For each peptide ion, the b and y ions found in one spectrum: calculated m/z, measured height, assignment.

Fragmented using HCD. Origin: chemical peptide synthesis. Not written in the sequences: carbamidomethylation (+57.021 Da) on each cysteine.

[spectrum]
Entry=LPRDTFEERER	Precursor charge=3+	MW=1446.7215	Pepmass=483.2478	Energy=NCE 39
175.119 / 455 [y1], 211.144 / 26 [b2], 230.635 / 250 [y3++], 292.164 / 9 [b5++]
295.156 / 999 [y4++], 304.162 / 204 [y2], 359.678 / 37 [y5++], 367.245 / 50 [b3]
433.212 / 134 [y6++], 460.263 / 27 [y3], 482.272 / 164 [b4], 483.736 / 528 [y7++]
541.249 / 303 [y8++], 572.791 / 68 [b9++], 583.320 / 110 [b5], 589.305 / 117 [y4]
619.300 / 8 [y9++], 637.312 / 80 [b10++], 667.826 / 27 [y10++], 718.348 / 63 [y5]
730.388 / 82 [b6], 859.431 / 166 [b7], 865.416 / 8 [y6], 966.464 / 11 [y7]
988.473 / 37 [b8]

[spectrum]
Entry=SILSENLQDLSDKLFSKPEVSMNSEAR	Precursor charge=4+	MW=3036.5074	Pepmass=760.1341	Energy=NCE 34
175.119 / 119 [y1], 201.123 / 999 [b2], 246.156 / 188 [y2], 314.207 / 110 [b3]
375.199 / 8 [y3], 401.239 / 21 [b4], 462.231 / 48 [y4], 560.259 / 240 [y10++]
574.966 / 9 [y15+++], 576.274 / 69 [y5], 624.306 / 47 [y11++], 667.822 / 31 [y12++]
680.014 / 12 [y18+++], 707.314 / 51 [y6], 718.356 / 8 [y19+++], 741.356 / 43 [y13++]
761.042 / 13 [y20+++], 794.346 / 180 [y7], 797.898 / 37 [y14++], 798.737 / 20 [y21+++]
836.751 / 22 [y22+++], 861.946 / 53 [y15++], 879.766 / 23 [y23+++], 888.446 / 16 [b24+++]
893.415 / 126 [y8], 908.776 / 45 [y24+++], 946.471 / 36 [y25+++], 962.975 / 66 [y17++]
1019.517 / 62 [y18++], 1022.457 / 45 [y9], 1077.031 / 86 [y19++], 1119.510 / 508 [y10]
1141.060 / 81 [y20++], 1197.602 / 33 [y21++], 1247.605 / 30 [y11], 1254.624 / 17 [y22++]
1334.637 / 61 [y12], 1362.661 / 10 [y24++], 1481.705 / 44 [y13], 1594.789 / 15 [y14]

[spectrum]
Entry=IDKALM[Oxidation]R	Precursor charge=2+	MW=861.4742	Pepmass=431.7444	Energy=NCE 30
175.119 / 419 [y1], 229.118 / 241 [b2], 317.689 / 925 [y5++], 322.154 / 52 [y2]
357.213 / 31 [b3], 375.202 / 999 [y6++], 428.250 / 108 [b4], 435.238 / 413 [y3]
506.276 / 964 [y4], 634.370 / 549 [y5], 749.397 / 748 [y6]

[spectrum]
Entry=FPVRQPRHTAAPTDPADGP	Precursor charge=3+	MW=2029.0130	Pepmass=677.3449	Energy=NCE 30
116.071 / 262 [y1], 173.092 / 332 [y2], 288.119 / 58 [y3], 359.156 / 5 [y4]
456.209 / 84 [y5], 500.298 / 6 [b4], 595.831 / 24 [b10++], 628.357 / 4 [b5]
631.349 / 112 [b11++], 679.876 / 8 [b12++], 730.399 / 56 [b13++], 769.336 / 6 [y8]
787.913 / 999 [b14++], 836.439 / 19 [b15++], 871.958 / 224 [b16++], 893.453 / 6 [y17++]
929.471 / 370 [b17++], 957.982 / 176 [b18++]

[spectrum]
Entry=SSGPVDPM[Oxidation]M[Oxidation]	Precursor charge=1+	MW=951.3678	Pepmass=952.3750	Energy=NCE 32
313.089 / 153 [y2], 410.141 / 999 [y3], 525.168 / 145 [y4], 543.241 / 36 [b6]
721.290 / 43 [y6], 778.311 / 38 [y7]

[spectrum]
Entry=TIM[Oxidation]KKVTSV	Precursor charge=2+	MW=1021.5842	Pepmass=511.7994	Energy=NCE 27
118.086 / 48 [y1], 205.118 / 297 [y2], 215.139 / 521 [b2], 306.166 / 123 [y3]
359.220 / 25 [b6++], 362.174 / 136 [b3], 404.733 / 959 [y7++], 405.234 / 420 [y4]
409.744 / 147 [b7++], 453.260 / 219 [b8++], 461.276 / 277 [y8++], 533.329 / 173 [y5]
618.364 / 68 [b5], 661.424 / 285 [y6], 717.433 / 213 [b6], 808.460 / 999 [y7]
818.480 / 168 [b7], 905.512 / 18 [b8]

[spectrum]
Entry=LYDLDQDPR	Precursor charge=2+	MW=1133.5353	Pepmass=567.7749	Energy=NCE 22
175.119 / 12 [y1], 272.172 / 999 [y2], 277.155 / 399 [b2], 372.188 / 3 [y6++]
387.199 / 45 [y3], 392.182 / 327 [b3], 429.701 / 22 [y7++], 505.266 / 67 [b4]
511.233 / 96 [y8++], 515.257 / 102 [y4], 620.293 / 73 [b5], 630.284 / 264 [y5]
743.368 / 170 [y6], 748.351 / 26 [b6], 858.395 / 807 [y7], 863.378 / 294 [b7]
1021.458 / 91 [y8]

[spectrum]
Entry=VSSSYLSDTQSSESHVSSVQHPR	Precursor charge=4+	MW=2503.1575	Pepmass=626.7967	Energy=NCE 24
187.108 / 350 [b2], 272.172 / 69 [y2], 524.235 / 79 [b5], 555.936 / 93 [y15+++]
594.279 / 210 [y16+++], 623.289 / 793 [y17+++], 660.984 / 887 [y18+++], 675.331 / 290 [y12++]
715.338 / 304 [y19+++], 718.847 / 727 [y13++], 744.349 / 190 [y20+++], 773.360 / 274 [y21+++]
782.877 / 306 [y14++], 802.370 / 248 [y22+++], 833.401 / 260 [y15++], 890.914 / 503 [y16++]
934.430 / 999 [y17++], 990.972 / 210 [y18++], 1072.504 / 95 [y19++]

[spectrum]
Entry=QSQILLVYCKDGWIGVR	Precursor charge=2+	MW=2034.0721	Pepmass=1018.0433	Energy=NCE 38
175.119 / 349 [y1], 216.098 / 274 [b2], 331.209 / 120 [y3], 344.156 / 484 [b3]
457.241 / 269 [b4], 687.394 / 999 [y6], 802.421 / 237 [y7], 1090.546 / 146 [y9]
1253.609 / 615 [y10], 1352.678 / 483 [y11], 1465.762 / 386 [y12]

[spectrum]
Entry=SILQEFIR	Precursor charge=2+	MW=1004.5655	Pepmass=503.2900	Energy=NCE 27
175.119 / 70 [y1], 201.123 / 478 [b2], 288.203 / 33 [y2], 314.207 / 71 [b3]
346.690 / 27 [y5++], 403.232 / 264 [y6++], 435.271 / 112 [y3], 442.266 / 13 [b4]
459.774 / 10 [y7++], 564.314 / 389 [y4], 571.309 / 10 [b5], 692.373 / 543 [y5]
718.377 / 4 [b6], 805.457 / 999 [y6], 918.541 / 5 [y7]

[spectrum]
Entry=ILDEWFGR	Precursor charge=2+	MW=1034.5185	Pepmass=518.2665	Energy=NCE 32
175.119 / 29 [y1], 227.175 / 138 [b2], 232.140 / 41 [y2], 342.202 / 50 [b3]
379.209 / 88 [y3], 461.725 / 6 [y7++], 471.245 / 9 [b4], 565.288 / 184 [y4]
657.324 / 2 [b5], 694.331 / 243 [y5], 809.358 / 999 [y6], 922.442 / 336 [y7]

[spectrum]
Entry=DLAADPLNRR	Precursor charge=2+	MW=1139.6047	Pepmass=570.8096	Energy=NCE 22
175.119 / 14 [y1], 229.118 / 27 [b2], 300.155 / 26 [b3], 328.204 / 999 [y5++]
371.193 / 14 [b4], 385.717 / 11 [y6++], 456.754 / 22 [y8++], 486.219 / 53 [b5]
513.296 / 356 [y9++], 655.400 / 85 [y5], 841.464 / 11 [y7], 966.500 / 20 [b9]